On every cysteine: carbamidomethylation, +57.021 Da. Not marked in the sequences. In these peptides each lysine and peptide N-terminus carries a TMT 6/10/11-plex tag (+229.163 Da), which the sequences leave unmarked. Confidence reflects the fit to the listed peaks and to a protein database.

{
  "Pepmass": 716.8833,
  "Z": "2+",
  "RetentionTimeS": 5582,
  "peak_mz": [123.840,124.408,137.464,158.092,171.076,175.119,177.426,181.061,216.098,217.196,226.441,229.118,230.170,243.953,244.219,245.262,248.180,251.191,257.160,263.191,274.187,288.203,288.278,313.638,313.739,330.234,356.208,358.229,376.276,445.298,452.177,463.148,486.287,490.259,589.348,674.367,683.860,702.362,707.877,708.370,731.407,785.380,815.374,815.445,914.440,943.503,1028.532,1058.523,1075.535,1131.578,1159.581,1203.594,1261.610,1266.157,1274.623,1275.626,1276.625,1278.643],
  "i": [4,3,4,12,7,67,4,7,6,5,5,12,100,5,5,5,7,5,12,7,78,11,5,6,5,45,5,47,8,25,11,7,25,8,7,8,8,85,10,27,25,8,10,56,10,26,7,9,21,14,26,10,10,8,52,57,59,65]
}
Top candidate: QQSELQSQ[Deamidated]VR - 0.98
Modifications: deamidation on Q8 | Formula: C56[13C]4H102N17[15N]O22 | Theoretical neutral mass: 1431.7521 Da | Mass error: -0.0 ppm | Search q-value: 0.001 | Neutral mass: 1431.752 Da | Residues whose order the peaks leave open: S3-E4, S7-Q8
What each peak is:
- y1-NH3, 158.092
- y1, 175.119
- QS internal, 216.098
- Q[Deamidated]V internal, 229.118
- cleaved tag, 230.170
- y2-NH3, 257.160
- y2, 274.187
- a1, 330.234
- b1, 358.229
- b2, 486.287
- y4, 490.259
- a4, 674.367
- b4, 702.362
- p-H2O^2, 707.877
- p-NH3^2, 708.370
- y6, 731.407
- b5, 815.445
- b6, 943.503
- y9, 1075.535
- a8, 1131.578
- b8, 1159.581

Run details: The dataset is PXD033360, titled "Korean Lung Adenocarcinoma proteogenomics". The sample analysed here came from Homo sapiens. Digestion was done with trypsin. Recorded with HCD fragmentation (instrument: Q Exactive).